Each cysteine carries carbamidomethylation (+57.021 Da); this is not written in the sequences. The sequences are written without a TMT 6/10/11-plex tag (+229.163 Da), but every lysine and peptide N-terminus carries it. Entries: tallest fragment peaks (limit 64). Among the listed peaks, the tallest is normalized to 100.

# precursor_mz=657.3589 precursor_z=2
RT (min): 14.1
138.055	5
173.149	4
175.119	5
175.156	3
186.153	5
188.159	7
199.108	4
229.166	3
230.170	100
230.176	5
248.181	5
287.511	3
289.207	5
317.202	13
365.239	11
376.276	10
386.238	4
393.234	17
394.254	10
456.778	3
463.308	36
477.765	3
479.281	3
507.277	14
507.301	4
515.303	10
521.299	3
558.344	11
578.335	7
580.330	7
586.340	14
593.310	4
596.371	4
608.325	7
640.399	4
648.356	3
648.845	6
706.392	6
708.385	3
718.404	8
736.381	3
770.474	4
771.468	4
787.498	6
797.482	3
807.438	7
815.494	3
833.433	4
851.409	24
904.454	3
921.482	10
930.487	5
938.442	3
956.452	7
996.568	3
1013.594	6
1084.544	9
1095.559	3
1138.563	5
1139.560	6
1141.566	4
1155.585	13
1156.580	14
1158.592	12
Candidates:
#1 YNTQDSK | 99%
Share of listed intensity explained: 52%; Precursor neutral mass: 1312.703 Da; Residues whose order the peaks leave open: none
Matched peaks: 230.170 is whole tag, 365.239 is a1, 376.276 is y1, 393.234 is b1, 463.308 is y2, 479.281 is a2, 507.277 is b2, 578.335 is y3, 580.330 is a3, 608.325 is b3, 648.356 is precursor-H2O^2, 648.845 is precursor-NH3^2, 706.392 is y4, 708.385 is a4, 736.381 is b4, 807.438 is y5, 851.409 is b5, 904.454 is y6-NH3, 921.482 is y6, 938.442 is b6

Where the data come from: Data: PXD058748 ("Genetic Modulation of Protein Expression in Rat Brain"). This sample is of Rattus norvegicus origin. Sample details: material: whole brain. Enzyme used for proteolysis: trypsin. These are HCD spectra acquired on Orbitrap Fusion.